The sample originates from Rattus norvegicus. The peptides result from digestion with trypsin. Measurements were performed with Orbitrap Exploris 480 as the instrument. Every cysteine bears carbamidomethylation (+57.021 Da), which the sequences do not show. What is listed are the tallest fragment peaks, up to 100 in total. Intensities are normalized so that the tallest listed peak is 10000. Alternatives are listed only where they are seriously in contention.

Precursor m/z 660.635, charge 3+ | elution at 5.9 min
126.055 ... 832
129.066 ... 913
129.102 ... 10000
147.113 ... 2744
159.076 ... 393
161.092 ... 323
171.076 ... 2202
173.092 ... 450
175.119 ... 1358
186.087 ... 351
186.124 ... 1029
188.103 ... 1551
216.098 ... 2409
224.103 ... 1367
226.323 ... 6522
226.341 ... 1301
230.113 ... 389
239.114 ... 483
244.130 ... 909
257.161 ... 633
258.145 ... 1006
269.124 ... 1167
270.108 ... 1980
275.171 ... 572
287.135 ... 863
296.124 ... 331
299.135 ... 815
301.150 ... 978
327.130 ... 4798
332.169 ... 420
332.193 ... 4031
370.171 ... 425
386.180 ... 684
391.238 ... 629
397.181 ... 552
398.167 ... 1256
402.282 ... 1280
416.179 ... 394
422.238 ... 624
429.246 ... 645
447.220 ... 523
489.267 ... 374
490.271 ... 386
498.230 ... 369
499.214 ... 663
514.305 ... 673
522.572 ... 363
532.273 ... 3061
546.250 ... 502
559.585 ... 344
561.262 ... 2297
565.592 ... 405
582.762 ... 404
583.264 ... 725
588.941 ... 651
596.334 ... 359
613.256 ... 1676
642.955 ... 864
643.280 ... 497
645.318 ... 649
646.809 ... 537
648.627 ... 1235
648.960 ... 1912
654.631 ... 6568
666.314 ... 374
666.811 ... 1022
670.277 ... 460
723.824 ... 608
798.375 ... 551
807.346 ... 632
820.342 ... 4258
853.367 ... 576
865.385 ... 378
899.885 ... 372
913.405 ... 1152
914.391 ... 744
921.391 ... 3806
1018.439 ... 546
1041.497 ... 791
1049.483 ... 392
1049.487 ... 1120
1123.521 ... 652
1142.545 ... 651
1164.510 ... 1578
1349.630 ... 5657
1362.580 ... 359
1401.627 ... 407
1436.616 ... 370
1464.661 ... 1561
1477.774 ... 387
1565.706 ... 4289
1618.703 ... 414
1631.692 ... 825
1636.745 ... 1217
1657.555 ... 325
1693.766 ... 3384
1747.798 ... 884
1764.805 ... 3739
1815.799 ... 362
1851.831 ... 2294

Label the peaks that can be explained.
ion	m/z
y1	147.113
y2	275.171
y3	332.193
y4	447.220
y5	561.262
y8	820.342
y9	921.391
y10	1049.487
y11	1164.510
y11++	582.762
y12++	646.809
y13	1349.630
y14	1464.661
y15	1565.706
y16	1636.745
y17	1693.766
y18	1764.805
y18+++	588.941
y19	1851.831
b2	216.098
b3	287.135
b18++	853.367
y1-H2O	129.102
y2-H2O	257.161
y2-NH3	258.145
y13-H2O++	666.314
y13-NH3++	666.811
y14-H2O++	723.824
b3-H2O	269.124
b3-NH3	270.108
b4-NH3	327.130
b5-H2O	397.181
b5-NH3	398.167
b6-H2O	498.230
b6-NH3	499.214
b7-H2O	613.256
b8-H2O	670.277
b9-H2O	798.375
b10-H2O	913.405
b10-NH3	914.391
b11-H2O	1041.497
b12-H2O	1142.545
b15-H2O	1401.627
b17-NH3	1631.692
a2	188.103
prec-H2O+++	654.631
int AG	129.066
int SA	159.076
int AT	173.092
int GQ	186.087
int GK	186.124
int GAT	230.113
int KD	244.130
int N(deam)GK	301.150
int N(deam)GKD	416.179
int GKDK	429.246

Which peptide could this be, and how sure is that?
QSAGATN(deam)GKDKTSGDNDGQK
How sure: confident, 98%